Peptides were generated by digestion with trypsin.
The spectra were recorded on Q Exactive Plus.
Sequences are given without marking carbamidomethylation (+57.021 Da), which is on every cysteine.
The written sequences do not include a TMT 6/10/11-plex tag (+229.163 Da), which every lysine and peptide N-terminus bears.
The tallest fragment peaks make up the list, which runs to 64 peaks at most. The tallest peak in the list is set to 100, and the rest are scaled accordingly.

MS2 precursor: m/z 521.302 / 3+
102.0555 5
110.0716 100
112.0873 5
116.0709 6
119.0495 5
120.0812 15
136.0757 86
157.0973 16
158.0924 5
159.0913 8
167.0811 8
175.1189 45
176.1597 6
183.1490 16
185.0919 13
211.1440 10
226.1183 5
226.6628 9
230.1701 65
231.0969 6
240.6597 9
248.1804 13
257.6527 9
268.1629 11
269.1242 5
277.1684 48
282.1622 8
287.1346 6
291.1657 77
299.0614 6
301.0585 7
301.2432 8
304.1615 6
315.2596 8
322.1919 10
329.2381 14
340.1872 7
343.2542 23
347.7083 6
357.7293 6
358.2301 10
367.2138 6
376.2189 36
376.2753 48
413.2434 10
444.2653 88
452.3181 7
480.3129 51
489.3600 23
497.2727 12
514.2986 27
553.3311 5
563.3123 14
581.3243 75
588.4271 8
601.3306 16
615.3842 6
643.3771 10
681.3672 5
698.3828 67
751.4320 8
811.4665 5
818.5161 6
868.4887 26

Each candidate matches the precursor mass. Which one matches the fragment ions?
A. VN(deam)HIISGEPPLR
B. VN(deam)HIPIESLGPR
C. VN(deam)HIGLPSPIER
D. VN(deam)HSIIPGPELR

C, sequence VN(deam)HIGLPSPIER. Ion matches (b and y): 7 for A, 7 for B, 15 for C and 7 for D.

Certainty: confident, 99%
Peak identities:
| m/z | ion |
|---|---|
| 175.1189 | y1 |
| 304.1615 | y2 |
| 514.2986 | y4 |
| 257.6527 | y4²⁺ |
| 601.3306 | y5 |
| 698.3828 | y6 |
| 811.4665 | y7 |
| 868.4887 | y8 |
| 329.2381 | b1 |
| 444.2653 | b2 |
| 581.3243 | b3 |
| 291.1657 | b3²⁺ |
| 347.7083 | b4²⁺ |
| 751.4320 | b5 |
| 376.2189 | b5²⁺ |
| 158.0924 | y1-NH3 |
| 287.1346 | y2-NH3 |
| 497.2727 | y4-NH3 |
| 563.3123 | b3-H2O |
| 282.1622 | b3-H2O²⁺ |
| 367.2138 | b5-H2O²⁺ |
| 301.2432 | a1 |
| 553.3311 | a3 |
| 157.0973 | int. PS-CO |
| 167.0811 | int. PS-H2O |
| 183.1490 | int. LP-CO |
| 185.0919 | int. PS |
| 211.1440 | int. LP |
| 340.1872 | int. PIE |
| 102.0555 | immonium E |
| 110.0716 | immonium H |
| 112.0873 | immonium R-NH3 |
| 230.1701 | tag ion |